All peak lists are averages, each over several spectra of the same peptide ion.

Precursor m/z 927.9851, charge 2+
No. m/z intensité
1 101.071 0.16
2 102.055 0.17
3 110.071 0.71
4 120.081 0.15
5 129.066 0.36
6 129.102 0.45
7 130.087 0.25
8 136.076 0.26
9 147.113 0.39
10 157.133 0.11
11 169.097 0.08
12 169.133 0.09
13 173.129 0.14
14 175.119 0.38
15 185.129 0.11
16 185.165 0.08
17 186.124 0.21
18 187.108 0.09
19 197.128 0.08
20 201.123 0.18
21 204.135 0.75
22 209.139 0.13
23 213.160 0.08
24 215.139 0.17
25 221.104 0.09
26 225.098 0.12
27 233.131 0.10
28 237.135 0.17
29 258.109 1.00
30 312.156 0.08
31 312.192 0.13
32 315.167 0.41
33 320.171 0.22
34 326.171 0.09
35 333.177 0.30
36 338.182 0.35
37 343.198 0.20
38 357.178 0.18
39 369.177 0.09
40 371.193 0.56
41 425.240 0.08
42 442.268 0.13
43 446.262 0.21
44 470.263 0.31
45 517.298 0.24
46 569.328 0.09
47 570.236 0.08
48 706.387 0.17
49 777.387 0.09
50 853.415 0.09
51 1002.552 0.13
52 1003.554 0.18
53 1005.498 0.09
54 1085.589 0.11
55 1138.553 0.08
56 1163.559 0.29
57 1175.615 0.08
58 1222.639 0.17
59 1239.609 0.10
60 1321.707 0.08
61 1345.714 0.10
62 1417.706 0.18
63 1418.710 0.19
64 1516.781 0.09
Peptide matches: {"GAEIVVHM(ox)GIDTVALEGK": "99%"}
Chemical formula: C80H135N21O27S
Monoisotopic mass: 1853.9557 Da
Explained intensity: 69%
Bonds covered: 14 of 17
Taxon: Escherichia coli
Assigned peaks:
a2	101.07
Imm-E	102.06
Imm-H	110.07
b2	129.07
y1-18	129.10
y1-17	130.09
y1	147.11
internal AL-28	157.13
internal TV-28	173.13
internal AL	185.13
internal IV-28	185.17
y2-18	186.12
y2-17	187.11
internal TV	201.12
y2	204.14
internal VH-28	209.14
internal IV	213.16
internal VH	237.14
b3	258.11
y3-18	315.17
y3	333.18
a4	343.20
b4	371.19
a5	442.27
y4	446.26
b5	470.26
y5	517.30
b6	569.33
b7	706.39
y10	1002.55
y11-64	1085.59
b11	1138.55
b12-64	1175.62
y12-64	1222.64
b12	1239.61
y13-64	1321.71
b14-64	1345.71

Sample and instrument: The biological material was derived from Escherichia coli. Ions fragmented via HCD.